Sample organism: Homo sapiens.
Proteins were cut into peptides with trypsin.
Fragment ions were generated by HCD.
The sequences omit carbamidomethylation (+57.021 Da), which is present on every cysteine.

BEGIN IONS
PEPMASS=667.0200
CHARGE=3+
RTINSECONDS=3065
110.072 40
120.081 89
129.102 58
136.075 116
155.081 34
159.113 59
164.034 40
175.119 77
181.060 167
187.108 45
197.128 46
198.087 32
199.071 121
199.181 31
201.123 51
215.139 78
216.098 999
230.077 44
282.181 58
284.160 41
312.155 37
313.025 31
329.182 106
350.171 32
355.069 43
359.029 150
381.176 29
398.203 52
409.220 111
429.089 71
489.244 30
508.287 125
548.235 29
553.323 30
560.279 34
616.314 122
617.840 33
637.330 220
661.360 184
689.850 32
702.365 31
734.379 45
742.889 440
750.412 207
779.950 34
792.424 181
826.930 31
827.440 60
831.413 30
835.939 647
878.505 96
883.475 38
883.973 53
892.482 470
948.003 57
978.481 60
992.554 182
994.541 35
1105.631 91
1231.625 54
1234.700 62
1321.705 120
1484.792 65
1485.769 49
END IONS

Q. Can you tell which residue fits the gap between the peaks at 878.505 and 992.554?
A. The two peaks differ by 114.049; this matches asparagine (N), residue mass 114.043.

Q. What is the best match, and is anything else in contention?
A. SQISVYSELNKIEVSFR
Match confidence: almost certain, 99%

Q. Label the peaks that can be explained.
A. 120.08: imm(F), 136.08: imm(Y), 159.11: internal SV-28, 175.12: y1, 187.11: internal SV, 198.09: b2-18, 199.07: b2-17, 201.12: internal IS, 216.10: b2, 312.16: b3-17, 329.18: b3, 350.17: internal SVY, 398.20: b4-18, 409.22: y3, 508.29: y4, 553.32: y9(2+), 616.31: b11-18(2+), 617.84: y10(2+), 637.33: y5, 661.36: y11(2+), 734.38: y12-17(2+), 742.89: y12(2+), 750.41: y6, 792.42: y13(2+), 826.93: y14-18(2+), 835.94: y14(2+), 878.51: y7, 883.48: y15-18(2+), 883.97: y15-17(2+), 892.48: y15(2+), 948.00: y16-17(2+), 992.55: y8, 1105.63: y9, 1231.63: b11-18, 1321.71: y11